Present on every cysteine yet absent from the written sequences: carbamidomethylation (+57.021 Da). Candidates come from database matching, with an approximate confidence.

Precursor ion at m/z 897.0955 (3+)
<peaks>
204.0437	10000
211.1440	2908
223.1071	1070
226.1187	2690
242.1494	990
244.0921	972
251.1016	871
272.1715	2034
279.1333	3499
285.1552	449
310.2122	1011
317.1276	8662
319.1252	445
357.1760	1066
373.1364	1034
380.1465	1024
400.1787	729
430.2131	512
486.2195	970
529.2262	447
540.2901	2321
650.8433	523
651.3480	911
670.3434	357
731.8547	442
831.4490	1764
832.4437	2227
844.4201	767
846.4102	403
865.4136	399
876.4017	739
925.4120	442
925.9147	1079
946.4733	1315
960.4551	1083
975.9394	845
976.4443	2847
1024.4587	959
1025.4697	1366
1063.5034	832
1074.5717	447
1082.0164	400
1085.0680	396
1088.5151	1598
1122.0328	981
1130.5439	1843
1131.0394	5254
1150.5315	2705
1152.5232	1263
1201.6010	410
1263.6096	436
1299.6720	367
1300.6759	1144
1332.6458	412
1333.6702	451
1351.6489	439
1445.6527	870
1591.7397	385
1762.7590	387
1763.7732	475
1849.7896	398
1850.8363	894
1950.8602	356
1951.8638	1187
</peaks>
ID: [+43.0058]-CILPLVTSGDEEEEKDYKGPNPR 0.99
Modified residues: carbamylation on the N-terminus
Chemical formula: C114H181N31O42S
Calculated monoisotopic mass: 2688.2701 Da
Explained intensity: 47%
Cleavages seen: 15 of 22
Protein: Endoplasmic reticulum lectin 1 (ERLEC1, Q96DZ1)
Taxon: Homo sapiens
Measured neutral mass: 2688.265 Da
Order not shown by the fragments: G9-E12, Y17-K18, G19-P20, P22-R23
Fragment annotation: 204.04 [b1], 211.14 [internal LP], 272.17 [y2], 310.21 [internal PLV], 317.13 [b2], 430.21 [b3], 540.29 [y5], 651.35 [y6-NH3], 831.45 [y7], 925.41 [y16++], 946.47 [y8], 975.94 [y17++], 1025.47 [y18++], 1074.57 [y9], 1082.02 [y19++], 1122.03 [y20-NH3++], 1130.54 [y20++], 1152.52 [b20++], 1332.65 [y11], 1762.76 [y15], 1763.77 [y15 isotope], 1849.79 [y16], 1950.86 [y17]

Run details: The sample was obtained from Homo sapiens. Conditions of this sample: material: lung tissue; clinical group: lung squamous cell carcinoma tumor; method: label-free LC-MS/MS, Q Exactive, basic reversed-phase fractionation; fraction: bRPLC fraction 12. Peptides were produced with trypsin as the protease. Fragmentation used: HCD.